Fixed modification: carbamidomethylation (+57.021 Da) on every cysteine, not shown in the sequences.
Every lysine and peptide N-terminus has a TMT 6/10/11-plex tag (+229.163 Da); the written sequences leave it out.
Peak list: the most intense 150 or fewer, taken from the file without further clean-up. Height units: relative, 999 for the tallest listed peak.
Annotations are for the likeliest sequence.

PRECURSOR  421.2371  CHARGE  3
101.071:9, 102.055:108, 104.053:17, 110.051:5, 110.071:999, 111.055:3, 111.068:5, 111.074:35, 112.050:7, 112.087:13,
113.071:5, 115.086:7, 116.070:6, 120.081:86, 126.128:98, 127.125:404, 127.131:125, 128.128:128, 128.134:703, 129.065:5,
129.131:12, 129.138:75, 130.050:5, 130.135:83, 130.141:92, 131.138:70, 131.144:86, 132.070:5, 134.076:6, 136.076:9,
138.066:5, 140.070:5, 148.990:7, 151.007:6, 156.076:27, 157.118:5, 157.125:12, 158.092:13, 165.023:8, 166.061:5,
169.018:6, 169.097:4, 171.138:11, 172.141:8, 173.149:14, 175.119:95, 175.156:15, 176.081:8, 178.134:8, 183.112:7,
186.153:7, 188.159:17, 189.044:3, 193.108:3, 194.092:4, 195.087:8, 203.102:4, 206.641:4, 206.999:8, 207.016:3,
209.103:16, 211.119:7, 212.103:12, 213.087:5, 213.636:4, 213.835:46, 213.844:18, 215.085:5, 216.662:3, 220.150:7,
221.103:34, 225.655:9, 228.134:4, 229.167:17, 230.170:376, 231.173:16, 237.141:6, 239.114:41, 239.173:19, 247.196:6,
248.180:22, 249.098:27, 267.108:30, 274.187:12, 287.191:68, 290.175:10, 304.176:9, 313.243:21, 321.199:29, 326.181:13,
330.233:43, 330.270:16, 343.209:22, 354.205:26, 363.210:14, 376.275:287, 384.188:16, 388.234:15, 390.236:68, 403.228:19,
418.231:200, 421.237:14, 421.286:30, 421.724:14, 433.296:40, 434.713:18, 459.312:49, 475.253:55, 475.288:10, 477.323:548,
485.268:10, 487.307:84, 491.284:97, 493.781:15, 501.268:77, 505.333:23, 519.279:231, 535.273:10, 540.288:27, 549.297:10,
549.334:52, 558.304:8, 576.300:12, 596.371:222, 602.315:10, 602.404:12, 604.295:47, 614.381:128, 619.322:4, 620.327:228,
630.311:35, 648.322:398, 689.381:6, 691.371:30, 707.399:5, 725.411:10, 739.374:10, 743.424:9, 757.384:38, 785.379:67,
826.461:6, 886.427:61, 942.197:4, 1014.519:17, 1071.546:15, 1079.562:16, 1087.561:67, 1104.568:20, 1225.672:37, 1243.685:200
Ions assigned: {"102.055": "Imm-E", "104.053": "Imm-M", "110.071": "Imm-H", "111.074": "Imm-H+i", "126.128": "tag reporter", "127.125": "tag reporter", "127.131": "tag reporter", "128.128": "tag reporter", "128.134": "tag reporter", "129.131": "tag reporter", "129.138": "tag reporter", "130.135": "tag reporter", "130.141": "tag reporter", "131.138": "tag reporter", "131.144": "tag reporter", "211.119": "internal HT-CO", "221.103": "internal HT-H2O", "230.170": "cleaved tag", "231.173": "cleaved tag+i", "239.114": "internal HT", "249.098": "internal EH-H2O", "267.108": "internal EH", "287.191": "b1", "363.210": "y4-H2O^2", "376.275": "y1", "384.188": "b5-H2O^2", "390.236": "a2", "418.231": "b2", "421.237": "prec^3", "434.713": "b6-H2O^2", "459.312": "y2-H2O", "477.323": "y2", "491.284": "a3", "501.268": "b3-H2O", "519.279": "b3", "596.371": "y3-H2O", "614.381": "y3", "620.327": "a4", "630.311": "b4-H2O", "648.322": "b4", "725.411": "y4-H2O", "743.424": "y4", "757.384": "a5", "785.379": "b5", "826.461": "y5-H2O", "886.427": "b6"}
Likeliest peptide: GMTEHTK
Conf.: 99%
PTMs: only the fixed ones; Calculated monoisotopic mass: 1260.6902 Da; Share of listed intensity explained: 78%; Organism: Homo sapiens

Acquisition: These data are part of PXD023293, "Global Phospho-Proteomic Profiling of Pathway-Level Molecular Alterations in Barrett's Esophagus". The sample originates from Homo sapiens. Experimental condition: material: esophageal biopsy; multiplexed: Barrett's esophagus, paired adjacent normal and non-Barrett's control biopsies. Digestion enzyme: trypsin. Spectra from Q Exactive HF-X. Multiply charged fragments may be listed at their singly charged m/z, since the data were charge-deconvoluted.